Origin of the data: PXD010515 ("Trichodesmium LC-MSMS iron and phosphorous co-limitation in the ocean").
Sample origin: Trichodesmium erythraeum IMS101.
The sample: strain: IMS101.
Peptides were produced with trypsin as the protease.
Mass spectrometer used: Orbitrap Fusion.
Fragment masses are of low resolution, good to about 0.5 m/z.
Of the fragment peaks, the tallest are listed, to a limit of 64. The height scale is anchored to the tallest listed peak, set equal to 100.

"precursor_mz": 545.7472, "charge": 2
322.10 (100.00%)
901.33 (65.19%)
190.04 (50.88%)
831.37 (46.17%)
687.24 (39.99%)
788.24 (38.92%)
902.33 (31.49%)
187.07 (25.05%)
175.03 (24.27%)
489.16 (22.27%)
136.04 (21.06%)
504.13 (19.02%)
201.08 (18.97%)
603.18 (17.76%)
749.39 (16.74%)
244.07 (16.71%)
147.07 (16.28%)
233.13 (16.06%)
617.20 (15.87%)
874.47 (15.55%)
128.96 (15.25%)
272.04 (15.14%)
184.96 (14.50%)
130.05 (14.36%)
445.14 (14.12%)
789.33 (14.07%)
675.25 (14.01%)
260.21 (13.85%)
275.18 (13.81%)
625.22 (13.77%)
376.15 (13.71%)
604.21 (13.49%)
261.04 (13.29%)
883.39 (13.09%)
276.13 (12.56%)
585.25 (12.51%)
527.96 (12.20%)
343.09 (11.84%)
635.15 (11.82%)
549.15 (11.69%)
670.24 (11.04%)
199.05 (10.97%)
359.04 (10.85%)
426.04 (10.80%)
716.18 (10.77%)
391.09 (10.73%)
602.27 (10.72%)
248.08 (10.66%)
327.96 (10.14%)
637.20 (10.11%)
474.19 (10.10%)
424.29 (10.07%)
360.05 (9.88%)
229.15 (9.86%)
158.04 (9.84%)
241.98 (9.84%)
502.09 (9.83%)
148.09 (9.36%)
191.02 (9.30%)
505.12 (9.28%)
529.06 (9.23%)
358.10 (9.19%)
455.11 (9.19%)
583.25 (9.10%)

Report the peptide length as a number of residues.
Residues: 8.

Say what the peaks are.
[(175.03, "y1+ +R"), (322.10, "y2+ +F"), (687.24, "y5+ +SYD"), (788.24, "y6+ +T"), (901.33, "y7+ +L"), (190.04, "b1+ +[Acetyl]-M[Oxidation]"), (158.04, "y1-NH3+"), (670.24, "y5-NH3+"), (883.39, "y7-H2O+"), (376.15, "a3+"), (136.04, "Y immonium"), (789.33, "y6+ iso1"), (902.33, "y7+ iso1")]

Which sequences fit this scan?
{"[Acetyl]-M[Oxidation]LTSYDFR": "confident, 99%"}

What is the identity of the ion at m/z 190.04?
The ion b1+ gives the peak at m/z 190.04; it corresponds to the first residue (M), charge 1+.

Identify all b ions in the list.
b1.

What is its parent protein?
Redoxin (Tery_0234, Q119V2), residues 1 to 8.